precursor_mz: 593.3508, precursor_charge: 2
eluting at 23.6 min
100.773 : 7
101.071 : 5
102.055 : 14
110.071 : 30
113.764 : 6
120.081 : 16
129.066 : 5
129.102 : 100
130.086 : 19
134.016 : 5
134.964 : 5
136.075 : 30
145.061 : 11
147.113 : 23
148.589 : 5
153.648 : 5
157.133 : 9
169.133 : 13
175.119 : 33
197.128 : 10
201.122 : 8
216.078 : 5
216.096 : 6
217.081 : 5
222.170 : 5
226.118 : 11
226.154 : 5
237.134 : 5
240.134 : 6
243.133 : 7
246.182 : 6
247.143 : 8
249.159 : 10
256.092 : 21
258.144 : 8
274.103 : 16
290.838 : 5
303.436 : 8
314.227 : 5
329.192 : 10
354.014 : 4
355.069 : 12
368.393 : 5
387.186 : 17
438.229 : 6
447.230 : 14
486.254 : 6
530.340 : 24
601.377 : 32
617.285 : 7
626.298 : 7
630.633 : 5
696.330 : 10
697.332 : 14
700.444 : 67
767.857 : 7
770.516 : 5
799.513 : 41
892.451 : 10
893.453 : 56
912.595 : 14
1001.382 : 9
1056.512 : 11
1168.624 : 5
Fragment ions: 175.12 [y1 +R]; 530.34 [y4 +GK(cam)L]; 601.38 [y5 +A]; 700.44 [y6 +V]; 799.51 [y7 +V]; 912.60 [y8 +L]; 145.06 [b2 +GS]; 274.10 [b3 +E]; 387.19 [b4 +L]; 486.25 [b5 +V]; 256.09 [b3-H2O]; 102.06 [imm. E]
Matches: {"GSELVVAGK(cam)LR": 0.70}
Observed mass: 1184.687 Da

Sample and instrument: The study's record names Homo sapiens and Mycobacterium tuberculosis H37Rv. Recorded for this sample: material: exhaled breath condensate; extract: total protein, trypsin digest. Protease used: trypsin. Instrument | Q Exactive HF-X.